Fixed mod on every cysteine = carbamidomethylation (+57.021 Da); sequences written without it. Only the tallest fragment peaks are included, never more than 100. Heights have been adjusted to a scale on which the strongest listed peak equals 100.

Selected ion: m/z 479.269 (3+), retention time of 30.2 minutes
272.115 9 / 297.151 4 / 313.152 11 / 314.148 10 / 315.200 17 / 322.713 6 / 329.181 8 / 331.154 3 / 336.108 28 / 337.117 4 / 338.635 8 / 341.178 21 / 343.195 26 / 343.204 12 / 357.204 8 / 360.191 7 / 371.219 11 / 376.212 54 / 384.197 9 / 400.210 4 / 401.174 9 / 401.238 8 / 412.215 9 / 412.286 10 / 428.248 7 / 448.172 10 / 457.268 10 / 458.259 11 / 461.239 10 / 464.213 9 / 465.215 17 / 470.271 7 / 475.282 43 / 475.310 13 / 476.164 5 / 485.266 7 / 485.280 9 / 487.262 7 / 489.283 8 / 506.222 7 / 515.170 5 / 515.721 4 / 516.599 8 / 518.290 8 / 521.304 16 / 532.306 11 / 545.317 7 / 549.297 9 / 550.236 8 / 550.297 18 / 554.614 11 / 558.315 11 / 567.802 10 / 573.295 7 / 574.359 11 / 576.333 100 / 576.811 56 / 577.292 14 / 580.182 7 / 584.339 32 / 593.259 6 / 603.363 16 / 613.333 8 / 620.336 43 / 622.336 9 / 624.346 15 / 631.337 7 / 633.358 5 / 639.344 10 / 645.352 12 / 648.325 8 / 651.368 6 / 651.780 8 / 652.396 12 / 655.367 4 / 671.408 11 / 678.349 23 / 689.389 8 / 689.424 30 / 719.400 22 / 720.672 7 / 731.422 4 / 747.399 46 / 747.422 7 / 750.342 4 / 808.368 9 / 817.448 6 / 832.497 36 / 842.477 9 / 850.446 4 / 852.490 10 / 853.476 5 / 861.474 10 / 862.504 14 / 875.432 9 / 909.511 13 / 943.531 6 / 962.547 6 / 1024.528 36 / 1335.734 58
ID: VALKDGYLTVSAAK (0.99)
Elemental formula: C65H110N16O20; Intensity explained: 41%; Observed mass: 1434.785 Da; Residues the ladder does not order: V1-A2, S11-A13
Matched peaks:
376.212 → y4
475.282 → y5
576.333 → y6
689.424 → y7
852.490 → y8
909.511 → y9
1024.528 → y10
576.811 → y11++
633.358 → y12++
412.286 → b4
584.339 → b6
747.399 → b7
645.352 → b13++
457.268 → y5-H2O
458.259 → y5-NH3
558.315 → y6-H2O
671.408 → y7-H2O
567.802 → y11-H2O++
624.346 → y12-H2O++
842.477 → b8-H2O
943.531 → b9-H2O
329.181 → int. VSAA
401.238 → int. LTVS
428.248 → int. ALKD
464.213 → int. KDGY

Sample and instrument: Proteolytic enzyme: trypsin.